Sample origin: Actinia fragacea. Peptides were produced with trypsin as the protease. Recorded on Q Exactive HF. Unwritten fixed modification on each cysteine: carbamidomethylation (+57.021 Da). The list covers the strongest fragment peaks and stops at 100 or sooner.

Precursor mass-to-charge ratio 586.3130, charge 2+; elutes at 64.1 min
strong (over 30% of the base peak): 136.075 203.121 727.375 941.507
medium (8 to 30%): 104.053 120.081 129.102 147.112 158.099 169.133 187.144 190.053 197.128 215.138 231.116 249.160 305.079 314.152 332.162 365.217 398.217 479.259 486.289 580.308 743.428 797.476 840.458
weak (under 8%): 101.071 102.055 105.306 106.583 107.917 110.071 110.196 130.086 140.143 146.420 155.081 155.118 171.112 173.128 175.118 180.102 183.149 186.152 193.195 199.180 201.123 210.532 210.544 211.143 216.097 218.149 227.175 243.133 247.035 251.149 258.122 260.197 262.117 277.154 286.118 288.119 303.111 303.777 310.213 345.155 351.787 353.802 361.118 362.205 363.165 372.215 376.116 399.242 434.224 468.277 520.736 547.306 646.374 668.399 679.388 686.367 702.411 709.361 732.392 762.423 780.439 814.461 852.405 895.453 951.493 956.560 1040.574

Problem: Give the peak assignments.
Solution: [(147.11, "y1 +K"), (218.15, "y2 +A"), (365.22, "y3 +F"), (479.26, "y4 +N"), (580.31, "y5 +T"), (727.38, "y6 +F"), (840.46, "y7 +L"), (941.51, "y8 +T"), (1040.57, "y9 +V"), (231.12, "b2 +MV"), (332.16, "b3 +T"), (129.10, "y1-H2O"), (130.09, "y1-NH3"), (201.12, "y2-NH3"), (709.36, "y6-H2O"), (314.15, "b3-H2O"), (203.12, "a2"), (187.14, "TL-CO internal"), (197.13, "TL-H2O internal"), (215.14, "TL internal"), (216.10, "TN internal"), (262.12, "NF internal"), (345.16, "FTN-H2O internal"), (362.21, "TLF internal"), (363.17, "FTN internal"), (104.05, "imm M"), (120.08, "imm F")]

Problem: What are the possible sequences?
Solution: MVTLFTNFAK
Conf.: 99%

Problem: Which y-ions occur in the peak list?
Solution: y1, y2, y3, y4, y5, y6, y7, y8 and y9.

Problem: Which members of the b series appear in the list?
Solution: b2 and b3.

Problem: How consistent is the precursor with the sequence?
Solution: Calculated m/z: 586.3126; error: +0.6 ppm.